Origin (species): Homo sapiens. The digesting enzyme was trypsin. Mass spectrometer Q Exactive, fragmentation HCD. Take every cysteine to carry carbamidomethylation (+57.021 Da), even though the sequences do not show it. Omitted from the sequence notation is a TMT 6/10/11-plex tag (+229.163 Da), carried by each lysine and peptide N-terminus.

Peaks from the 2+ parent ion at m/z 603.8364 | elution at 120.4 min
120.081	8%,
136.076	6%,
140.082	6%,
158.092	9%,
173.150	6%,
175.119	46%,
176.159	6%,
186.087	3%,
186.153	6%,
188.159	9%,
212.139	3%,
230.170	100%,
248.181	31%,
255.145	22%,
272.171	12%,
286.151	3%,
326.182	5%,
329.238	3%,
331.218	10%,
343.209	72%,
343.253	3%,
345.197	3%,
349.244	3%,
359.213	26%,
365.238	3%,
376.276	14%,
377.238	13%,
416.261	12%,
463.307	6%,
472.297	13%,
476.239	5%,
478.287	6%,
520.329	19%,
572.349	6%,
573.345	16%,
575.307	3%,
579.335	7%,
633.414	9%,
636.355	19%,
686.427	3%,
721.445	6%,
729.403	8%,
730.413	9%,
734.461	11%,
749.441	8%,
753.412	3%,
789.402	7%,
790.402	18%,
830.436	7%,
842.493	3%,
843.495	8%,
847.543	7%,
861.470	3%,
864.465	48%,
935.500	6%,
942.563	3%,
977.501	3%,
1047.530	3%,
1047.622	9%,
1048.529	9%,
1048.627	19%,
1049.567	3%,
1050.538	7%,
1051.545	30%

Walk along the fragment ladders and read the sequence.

At charge 2+, a precursor m/z of 603.8364 gives a neutral mass of 1205.658 Da.

We read the y series from the C-terminus, starting from water plus a proton (19.018):
y1 175.119: +156.101 = R
y2 272.171: +97.052 = P
y3 343.209: +71.038 = A
y? 830.436: +487.227 = a stretch that the mass alone does not identify
From the end of the y ladder to the whole peptide (MH+): 376.23 = F with the terminal +229.16

b ladder as read from the N-terminus, with a proton (1.007) as the base:
b1 377.238: +376.231 = F with the terminal +229.16
b2 478.287: +101.049 = T
b3 579.335: +101.048 = T
b4 636.355: +57.020 = G
b5 749.441: +113.086 = L/I
b6 864.465: +115.024 = D
b7 935.500: +71.035 = A
Last b ion to whole peptide (MH+, less water): 253.15 = perhaps P + R (order unknown)

The matching peptide is FTTGLDAPR; 1205.661 Da is its calculated mass. The mass differences alone cannot distinguish L from I.

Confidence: firm
Peak annotations:
y1	175.119
y2	272.171
y3	343.209
y8	830.436
b1	377.238
b2	478.287
b3	579.335
b4	636.355
b5	749.441
b6	864.465
b7	935.500
y1-17	158.092
y2-17	255.145
y3-17	326.182
a1	349.244
a5	721.445
imm. F	120.081
cleaved tag	230.170